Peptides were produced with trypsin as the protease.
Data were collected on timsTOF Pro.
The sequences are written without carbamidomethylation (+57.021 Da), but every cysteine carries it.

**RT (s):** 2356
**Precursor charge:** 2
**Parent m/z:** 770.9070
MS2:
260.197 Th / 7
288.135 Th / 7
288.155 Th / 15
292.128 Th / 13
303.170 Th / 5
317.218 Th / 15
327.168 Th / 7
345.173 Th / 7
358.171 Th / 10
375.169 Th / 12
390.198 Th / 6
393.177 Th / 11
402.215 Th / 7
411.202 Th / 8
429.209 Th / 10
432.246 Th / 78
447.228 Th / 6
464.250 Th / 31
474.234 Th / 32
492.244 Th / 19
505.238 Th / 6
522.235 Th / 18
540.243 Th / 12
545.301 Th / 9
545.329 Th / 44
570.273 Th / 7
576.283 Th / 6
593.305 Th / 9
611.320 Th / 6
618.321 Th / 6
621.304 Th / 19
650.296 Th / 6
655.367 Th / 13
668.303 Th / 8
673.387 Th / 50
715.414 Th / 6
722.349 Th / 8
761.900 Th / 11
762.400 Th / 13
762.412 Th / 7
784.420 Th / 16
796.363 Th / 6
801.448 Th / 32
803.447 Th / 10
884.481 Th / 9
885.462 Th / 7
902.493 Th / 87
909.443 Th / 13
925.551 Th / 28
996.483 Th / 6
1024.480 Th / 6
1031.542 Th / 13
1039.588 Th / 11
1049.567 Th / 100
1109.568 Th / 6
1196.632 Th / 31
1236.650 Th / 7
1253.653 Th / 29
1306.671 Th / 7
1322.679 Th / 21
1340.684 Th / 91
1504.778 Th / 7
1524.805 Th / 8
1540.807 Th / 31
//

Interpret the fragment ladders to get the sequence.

Precursor m/z 770.9070, charge 2+, neutral mass 1539.799 Da.

The y-ion series, read from the C-terminus, with a start of 19.018 (water plus a proton):
y2 260.197: +241.179 = a gap that fits K + L/I (order open)
y3 317.218: +57.021 = G
y4 432.246: +115.028 = tentatively D
y5 545.329: +113.083 = L/I
y6 673.387: +128.058 = Q
y7 801.448: +128.061 = Q
y8 902.493: +101.045 = T
y9 1049.567: +147.074 = F
y10 1196.632: +147.065 = F
y11 1253.653: +57.021 = G
y12 1340.684: +87.031 = S
The gap from the last y ion to the whole peptide (MH+) is 200.12, which corresponds to a gap that fits L/I + S, or T + V (order open)

b series, reading in from the N-terminus, initial value a proton (1.007):
b? 288.155: +287.148 = a gap that fits M + R (order open)
b? 345.173: +57.018 = G
b? 492.244: +147.071 = F
b? 996.483: +504.239 = an open gap
b? 1109.568: +113.085 = L/I

The steps fix [200.12]SGFFTQQL[115.028]G[241.179], where a mass stands for residues that they leave open. L stands for leucine or isoleucine, which have the same mass.

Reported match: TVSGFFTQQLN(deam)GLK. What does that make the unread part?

- TV: calculated 200.116, observed 200.12
- N(deam): calculated 115.027, observed 115.028
- LK: calculated 241.179, observed 241.179
Calculated mass 1539.793 Da; observed 1539.799 Da.

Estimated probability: 0.99
Peak labels:
y2: 260.20
b3: 288.16
internal SGF: 292.13
y3: 317.22
b4-H2O: 327.17
b4: 345.17
internal TQQ: 358.17
y4: 432.25
a5: 464.25
b5-H2O: 474.23
b5: 492.24
internal FTQQ: 505.24
y5: 545.33
y11-H2O^2: 618.32
b6-H2O: 621.30
y6: 673.39
b7-H2O: 722.35
precursor-H2O^2: 761.90
precursor-H2O^2+i: 762.40
y7-NH3: 784.42
y7: 801.45
y8-H2O: 884.48
y8-NH3: 885.46
y8: 902.49
b9: 996.48
y9-H2O: 1031.54
y9: 1049.57
b10: 1109.57
y10: 1196.63
y11: 1253.65
y12-H2O: 1322.68
y12: 1340.68
precursor: 1540.81